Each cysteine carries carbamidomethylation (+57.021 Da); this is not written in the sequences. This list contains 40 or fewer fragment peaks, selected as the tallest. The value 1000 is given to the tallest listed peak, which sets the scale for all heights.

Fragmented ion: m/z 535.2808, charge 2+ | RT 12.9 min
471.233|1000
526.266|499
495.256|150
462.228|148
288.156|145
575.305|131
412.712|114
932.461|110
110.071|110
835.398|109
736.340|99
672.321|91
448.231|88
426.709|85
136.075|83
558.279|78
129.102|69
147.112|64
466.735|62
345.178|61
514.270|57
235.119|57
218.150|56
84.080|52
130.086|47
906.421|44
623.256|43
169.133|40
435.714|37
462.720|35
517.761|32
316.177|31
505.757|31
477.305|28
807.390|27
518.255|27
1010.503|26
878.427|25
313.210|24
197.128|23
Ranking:
1) RRFDNYAK (0.99)
Modifications: none
Chemical formula: C47H72N16O13
Calculated mass: 1068.5465 Da
Matched intensity: 33%
Bonds covered: 5 of 7
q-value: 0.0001
Fragment matches: 147.112 [y(1)+], 218.150 [y(2)+], 495.256 [y(4)+], 313.210 [b(2)+], 575.305 [b(4)+], 288.156 [b(4)++], 345.178 [b(5)++], 426.709 [b(6)++], 462.228 [b(7)++], 129.102 [y(1)-H2O+], 130.086 [y(1)-NH3+], 558.279 [b(4)-NH3+], 672.321 [b(5)-NH3+], 906.421 [b(7)-NH3+], 84.080 [imm(K-NH3)], 136.075 [imm(Y)]

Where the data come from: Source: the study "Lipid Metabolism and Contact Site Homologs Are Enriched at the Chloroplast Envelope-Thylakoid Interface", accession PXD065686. The analysed material came from Lathyrus oleraceus. Conditions of this sample: material: chloroplast membrane fraction; extract: sucrose gradient membrane fraction, in-gel tryptic digest. Digestion of the proteins employed trypsin. Instrument = Orbitrap Eclipse.